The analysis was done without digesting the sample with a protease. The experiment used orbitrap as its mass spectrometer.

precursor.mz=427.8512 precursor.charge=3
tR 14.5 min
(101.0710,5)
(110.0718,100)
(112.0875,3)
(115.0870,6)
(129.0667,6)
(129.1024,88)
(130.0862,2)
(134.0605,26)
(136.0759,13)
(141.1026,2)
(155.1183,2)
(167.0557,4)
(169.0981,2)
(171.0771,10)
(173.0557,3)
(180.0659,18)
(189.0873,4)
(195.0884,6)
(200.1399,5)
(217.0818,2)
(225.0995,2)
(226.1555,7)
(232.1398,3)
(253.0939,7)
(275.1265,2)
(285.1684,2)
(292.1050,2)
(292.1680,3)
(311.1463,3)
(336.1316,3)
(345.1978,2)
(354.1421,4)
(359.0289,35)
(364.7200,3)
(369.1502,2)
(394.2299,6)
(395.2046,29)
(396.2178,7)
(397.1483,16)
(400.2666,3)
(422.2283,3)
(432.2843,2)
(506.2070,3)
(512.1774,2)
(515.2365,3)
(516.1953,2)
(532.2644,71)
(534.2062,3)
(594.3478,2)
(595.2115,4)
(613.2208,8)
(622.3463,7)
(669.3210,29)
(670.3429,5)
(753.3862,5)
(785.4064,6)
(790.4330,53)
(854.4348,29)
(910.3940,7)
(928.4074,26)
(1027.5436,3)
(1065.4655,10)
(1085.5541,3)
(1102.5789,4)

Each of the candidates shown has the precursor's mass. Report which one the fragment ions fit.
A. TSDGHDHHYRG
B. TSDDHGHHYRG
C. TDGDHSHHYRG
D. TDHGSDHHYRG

TDHGSDHHYRG (D).

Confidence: 0.99
Ion assignments: 110.07 -> imm. H; 112.09 -> imm. R-NH3; 136.08 -> imm. Y; 189.09 -> a2; 195.09 -> int(HG); 217.08 -> b2; 225.10 -> int(DH-CO); 232.14 -> y2; 253.09 -> int(DH); 275.13 -> int(HH); 336.13 -> b3-H2O; 354.14 -> b3; 395.20 -> y3; 397.15 -> int(DHGS); 515.24 -> y4-NH3; 532.26 -> y4; 595.21 -> b6-H2O; 613.22 -> b6; 669.32 -> y5; 910.39 -> y8-H2O; 928.41 -> y8; 1065.47 -> y9